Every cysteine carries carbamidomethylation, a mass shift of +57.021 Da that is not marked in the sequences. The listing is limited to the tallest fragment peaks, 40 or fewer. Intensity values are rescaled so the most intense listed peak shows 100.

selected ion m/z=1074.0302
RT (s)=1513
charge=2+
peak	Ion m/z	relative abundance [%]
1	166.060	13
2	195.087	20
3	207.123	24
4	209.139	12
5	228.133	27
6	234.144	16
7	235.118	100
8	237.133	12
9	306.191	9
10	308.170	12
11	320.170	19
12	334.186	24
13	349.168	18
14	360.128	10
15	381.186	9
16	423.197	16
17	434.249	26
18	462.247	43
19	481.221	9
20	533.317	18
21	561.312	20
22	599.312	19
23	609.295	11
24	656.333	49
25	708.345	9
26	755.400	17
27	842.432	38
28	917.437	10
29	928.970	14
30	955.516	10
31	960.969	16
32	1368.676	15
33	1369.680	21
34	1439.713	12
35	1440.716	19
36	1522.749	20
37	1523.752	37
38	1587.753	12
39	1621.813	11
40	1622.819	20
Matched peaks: 234.14 is y2 +SK, 349.17 is y3 +D, 599.31 is y5 +HI, 656.33 is y6 +G, 755.40 is y7 +V, 842.43 is y8 +S, 955.52 is y9 +I, 1368.68 is y14, 1439.71 is y15 +A, 228.13 is b2 +IN, 462.25 is b4 +PH, 561.31 is b5 +V, 708.35 is b6 +M(ox), 1522.75 is y16-CH4SO, 1621.81 is y17-CH4SO, 434.25 is a4, 533.32 is a5, 308.17 is GHI internal, 334.19 is PHV internal, 381.19 is SVGH internal, 423.20 is GHID internal, 481.22 is PHVM(ox) internal, 1369.68 is y14 13C, 1440.72 is y15 13C, 1523.75 is y16-CH4SO 13C, 1622.82 is y17-CH4SO 13C
Proposed peptide: INPHVM(ox)AGGNANISVGHIDSK
Match probability: 99%
Molecular formula: C90H147N29O30S | Stretches of unproven order: I1-N2, P3-H4, G8-N12, H17-I18, S20-K21

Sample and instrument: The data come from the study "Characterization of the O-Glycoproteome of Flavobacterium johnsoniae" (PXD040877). The sample analysed here came from Flavobacterium johnsoniae UW101. Sample details: strain: UW101; material: soluble fraction; extract: SDS-PAGE gel bands, trypsin digest. Digestion enzyme: trypsin. Data were collected on Orbitrap Fusion Lumos.